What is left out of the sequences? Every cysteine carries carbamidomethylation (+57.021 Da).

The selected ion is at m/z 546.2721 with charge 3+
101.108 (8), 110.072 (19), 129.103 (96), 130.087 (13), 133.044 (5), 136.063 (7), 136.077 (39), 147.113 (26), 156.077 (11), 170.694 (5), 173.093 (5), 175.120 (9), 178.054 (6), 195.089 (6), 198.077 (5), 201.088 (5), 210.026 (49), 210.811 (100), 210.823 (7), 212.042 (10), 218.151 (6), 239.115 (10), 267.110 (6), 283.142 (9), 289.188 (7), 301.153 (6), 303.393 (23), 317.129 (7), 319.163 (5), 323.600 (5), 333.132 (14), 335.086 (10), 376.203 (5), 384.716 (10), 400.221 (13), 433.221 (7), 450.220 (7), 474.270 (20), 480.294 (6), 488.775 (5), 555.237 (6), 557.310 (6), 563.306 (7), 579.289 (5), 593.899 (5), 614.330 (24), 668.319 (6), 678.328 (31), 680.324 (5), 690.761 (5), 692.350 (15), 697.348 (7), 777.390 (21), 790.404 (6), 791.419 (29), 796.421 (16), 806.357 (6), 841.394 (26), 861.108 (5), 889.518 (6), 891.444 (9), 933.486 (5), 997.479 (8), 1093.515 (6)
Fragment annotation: 129.103 = y1-H2O; 136.077 = Imm-Y; 678.328 = y7; 841.394 = y8; 147.113 = y1; 614.330 = y7-CH4SO; 777.390 = y8-CH4SO; 474.270 = y5; 110.072 = Imm-H; 796.421 = b7; 400.221 = y4-NH3; 130.087 = y1-NH3; 101.108 = a1; 997.479 = y10; 289.188 = y3; 697.348 = b6; 317.129 = CGV internal; 480.294 = b4; 557.310 = y6-CH4SO; 1093.515 = y11-CH4SO; 218.151 = y2; 680.324 = b6-NH3; 133.044 = Imm-C(cam); 933.486 = y10-CH4SO
Potential peptides:
1) KITHCGVYGM(ox)GQAAK, firm
Molecular formula: C69H113N21O21S2
Precursor error: +5.1 ppm
Bond coverage: 9 of 14
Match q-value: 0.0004
Stretches of unproven order: K1-H4, G9-M10, G11-Q12
Looks chimeric with: DGKVEISSEK (2+), giving 301.153 = b3; 450.220 = y4; 563.306 = y5; 692.350 = y6; 791.419 = y7

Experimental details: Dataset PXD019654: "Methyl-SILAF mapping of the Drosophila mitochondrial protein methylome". The biological material was derived from Drosophila melanogaster. The proteins underwent trypsin digestion. Precursors were fragmented using HCD.